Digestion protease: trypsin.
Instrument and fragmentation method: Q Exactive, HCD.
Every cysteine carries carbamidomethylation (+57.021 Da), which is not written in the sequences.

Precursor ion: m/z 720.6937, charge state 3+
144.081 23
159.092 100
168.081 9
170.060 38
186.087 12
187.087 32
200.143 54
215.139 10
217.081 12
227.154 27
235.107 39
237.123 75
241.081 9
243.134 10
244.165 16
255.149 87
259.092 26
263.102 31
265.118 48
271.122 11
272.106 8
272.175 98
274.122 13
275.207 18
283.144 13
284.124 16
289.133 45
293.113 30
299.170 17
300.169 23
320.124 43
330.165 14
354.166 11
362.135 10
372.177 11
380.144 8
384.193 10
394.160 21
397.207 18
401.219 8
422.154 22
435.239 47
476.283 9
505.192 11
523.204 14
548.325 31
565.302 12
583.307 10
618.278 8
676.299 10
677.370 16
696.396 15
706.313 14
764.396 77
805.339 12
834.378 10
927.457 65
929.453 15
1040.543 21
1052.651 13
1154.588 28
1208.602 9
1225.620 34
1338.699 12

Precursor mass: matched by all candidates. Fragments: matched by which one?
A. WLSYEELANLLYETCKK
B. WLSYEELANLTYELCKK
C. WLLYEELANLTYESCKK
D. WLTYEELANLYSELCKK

D, that is, WLTYEELANLYSELCKK.

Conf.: 99%
Peak assignments: 159.092 [imm. W]; 272.175 [a2]; 764.396 [y6]; 927.457 [y7]; 435.239 [y3]; 1225.620 [y10]; 548.325 [y4]; 1154.588 [y9]; 300.169 [b2]; 422.154 [int YEE]; 1040.543 [y8]; 394.160 [int TYE]; 275.207 [y2]; 299.170 [int LAN]; 677.370 [y5]; 523.204 [int TYEE]; 330.165 [int SEL]; 1338.699 [y11]; 372.177 [int EEL]; 354.166 [int EEL-H2O]; 362.135 [int YSE-H2O]; 1208.602 [y10-NH3]; 401.219 [b3]; 380.144 [int YSE]